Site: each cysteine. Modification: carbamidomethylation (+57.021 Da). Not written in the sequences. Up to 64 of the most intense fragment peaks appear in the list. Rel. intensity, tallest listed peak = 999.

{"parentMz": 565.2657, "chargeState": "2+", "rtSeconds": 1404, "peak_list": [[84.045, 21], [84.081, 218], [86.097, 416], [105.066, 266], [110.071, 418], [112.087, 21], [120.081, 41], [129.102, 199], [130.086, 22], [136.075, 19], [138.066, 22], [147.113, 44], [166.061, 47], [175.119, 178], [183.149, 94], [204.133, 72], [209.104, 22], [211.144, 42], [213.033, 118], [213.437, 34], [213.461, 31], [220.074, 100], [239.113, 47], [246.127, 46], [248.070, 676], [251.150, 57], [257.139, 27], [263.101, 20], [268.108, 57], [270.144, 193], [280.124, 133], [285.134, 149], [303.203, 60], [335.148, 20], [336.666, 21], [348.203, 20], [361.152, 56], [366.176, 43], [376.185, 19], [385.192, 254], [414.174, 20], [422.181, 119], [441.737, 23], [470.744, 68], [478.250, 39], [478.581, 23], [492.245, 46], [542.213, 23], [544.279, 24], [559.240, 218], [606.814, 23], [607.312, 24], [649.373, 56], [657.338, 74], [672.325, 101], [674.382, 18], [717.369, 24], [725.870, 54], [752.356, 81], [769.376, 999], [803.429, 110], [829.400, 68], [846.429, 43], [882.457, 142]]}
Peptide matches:
1. SCLPLHSCR (confidence 99%)
Calculated monoisotopic mass: 1128.5168 Da | Precursor mass error: +0.0 ppm | Backbone bonds with an ion: 7 of 8 | Protein match: Dynamin N-terminal domain-containing protein (DPMN_169964, A0A9D4DVC2) | Residues the ladder does not order: S1-C2
Peak identities:
769.376 y6
248.070 b2
110.071 Imm-H
86.097 Imm-L/I
385.192 y6(2+)
559.240 y4
175.119 y1
882.457 y7
280.124 y4(2+)
422.181 y3
672.325 y5
220.074 a2
183.149 internal LP-28
752.356 y6-17
251.150 internal LH
361.152 b3
211.144 internal LP
542.213 y4-17
441.737 y7(2+)
112.087 Imm-R-17
336.666 y5(2+)
348.203 internal PLH
335.148 y2
376.185 y6-18(2+)

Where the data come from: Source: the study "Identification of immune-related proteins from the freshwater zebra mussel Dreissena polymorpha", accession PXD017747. Sample origin: Dreissena polymorpha. Cleaved with trypsin. The instrument in this experiment was Q Exactive HF.